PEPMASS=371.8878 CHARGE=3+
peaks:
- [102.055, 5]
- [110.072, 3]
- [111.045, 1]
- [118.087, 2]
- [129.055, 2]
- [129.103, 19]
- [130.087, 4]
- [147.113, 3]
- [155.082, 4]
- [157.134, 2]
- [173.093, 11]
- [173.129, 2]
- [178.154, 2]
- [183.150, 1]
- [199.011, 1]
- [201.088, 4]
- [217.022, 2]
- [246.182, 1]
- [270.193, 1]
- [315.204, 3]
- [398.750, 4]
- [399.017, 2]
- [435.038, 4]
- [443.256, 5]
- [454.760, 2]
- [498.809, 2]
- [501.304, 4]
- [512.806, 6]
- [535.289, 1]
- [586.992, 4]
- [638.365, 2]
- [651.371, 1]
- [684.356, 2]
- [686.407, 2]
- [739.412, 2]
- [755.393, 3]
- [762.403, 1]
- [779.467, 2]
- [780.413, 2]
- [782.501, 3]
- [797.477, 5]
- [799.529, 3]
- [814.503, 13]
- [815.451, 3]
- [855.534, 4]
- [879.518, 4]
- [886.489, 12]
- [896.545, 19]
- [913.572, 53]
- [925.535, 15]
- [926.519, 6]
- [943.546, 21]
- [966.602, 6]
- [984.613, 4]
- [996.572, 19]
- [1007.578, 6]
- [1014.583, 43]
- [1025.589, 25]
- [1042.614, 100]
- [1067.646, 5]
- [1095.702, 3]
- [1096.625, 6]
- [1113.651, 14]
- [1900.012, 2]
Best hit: AENQRRLKV, 99%
Theoretical neutral mass: 1112.6414 Da
Error: +0.1 ppm
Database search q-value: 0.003
Protein match: Armadillo repeat-containing X-linked protein 3 (ARMCX3, Q9UH62)
Position in protein: 194-202
Annotated peaks: [(118.087, "y1"), (246.182, "y2"), (799.529, "y6"), (913.572, "y7"), (1042.614, "y8"), (201.088, "b2"), (755.393, "b6"), (996.572, "b8"), (782.501, "y6-NH3"), (896.545, "y7-NH3"), (1025.589, "y8-NH3"), (512.806, "y8-H2O++"), (173.093, "a2"), (1113.651, "parent"), (270.193, "int(RL)"), (102.055, "immonium E")]

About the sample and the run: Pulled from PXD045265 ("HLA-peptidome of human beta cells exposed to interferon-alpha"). Species sampled: Homo sapiens. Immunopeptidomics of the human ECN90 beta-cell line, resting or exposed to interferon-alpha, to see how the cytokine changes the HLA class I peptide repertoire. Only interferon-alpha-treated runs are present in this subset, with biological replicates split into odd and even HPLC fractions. Sample conditions: strain: ECN90 beta-cell line; material: pancreatic beta cells; treatment: interferon-alpha; fraction: even HPLC fractions pool. Enzyme: none (no digestion step). The instrument used was Q Exactive HF.